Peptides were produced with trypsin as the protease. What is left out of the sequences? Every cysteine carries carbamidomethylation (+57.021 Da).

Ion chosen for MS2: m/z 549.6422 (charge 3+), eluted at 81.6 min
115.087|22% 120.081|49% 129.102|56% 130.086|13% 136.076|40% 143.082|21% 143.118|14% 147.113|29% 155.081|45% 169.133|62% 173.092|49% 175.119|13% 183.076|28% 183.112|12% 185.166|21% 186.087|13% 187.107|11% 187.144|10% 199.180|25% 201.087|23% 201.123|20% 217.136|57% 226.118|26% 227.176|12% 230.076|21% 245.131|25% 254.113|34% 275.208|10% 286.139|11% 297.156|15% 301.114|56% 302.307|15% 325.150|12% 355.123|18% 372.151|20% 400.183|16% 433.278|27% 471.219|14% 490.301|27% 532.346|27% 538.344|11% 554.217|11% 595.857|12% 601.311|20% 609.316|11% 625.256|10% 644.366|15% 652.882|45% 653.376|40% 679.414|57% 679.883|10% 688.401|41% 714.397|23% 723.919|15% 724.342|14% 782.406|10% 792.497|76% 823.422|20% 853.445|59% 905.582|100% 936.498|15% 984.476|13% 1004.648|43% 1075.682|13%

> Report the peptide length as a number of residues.
Residue count: 16.

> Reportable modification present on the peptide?
No reportable modification.

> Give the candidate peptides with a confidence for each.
{"EAAANDAVILFVGTKK": "99%"}

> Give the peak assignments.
[(115.087, "AA-CO internal"), (120.081, "imm F"), (129.102, "y1-H2O"), (130.086, "y1-NH3"), (143.082, "AA internal"), (147.113, "y1"), (173.092, "a2"), (183.076, "b2-H2O"), (186.087, "AN internal"), (199.180, "IL-CO internal"), (201.087, "b2"), (227.176, "IL internal"), (230.076, "ND internal"), (254.113, "b3-H2O"), (275.208, "y2"), (286.139, "DAV internal"), (301.114, "AND internal"), (325.150, "b4-H2O"), (372.151, "AAND internal"), (400.183, "NDAV internal"), (433.278, "y4"), (532.346, "y5"), (538.344, "y10²⁺"), (554.217, "b6-H2O"), (595.857, "y11²⁺"), (625.256, "b7-H2O"), (644.366, "y12-NH3²⁺"), (652.882, "y12²⁺"), (679.414, "y6"), (679.883, "y13-NH3²⁺"), (688.401, "y13²⁺"), (723.919, "y14²⁺"), (792.497, "y7"), (905.582, "y8"), (1004.648, "y9"), (1075.682, "y10")]

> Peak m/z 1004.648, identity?
Assignment for m/z 1004.648: y9, i.e. the last 9 residues (VILFVGTKK), charge 1+.

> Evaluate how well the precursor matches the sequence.
Computed m/z 549.6419, giving +0.5 ppm error.

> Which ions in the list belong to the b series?
b2.

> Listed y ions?
y1, y2, y4, y5, y6, y7, y8, y9, y10, y11, y12, y13 and y14.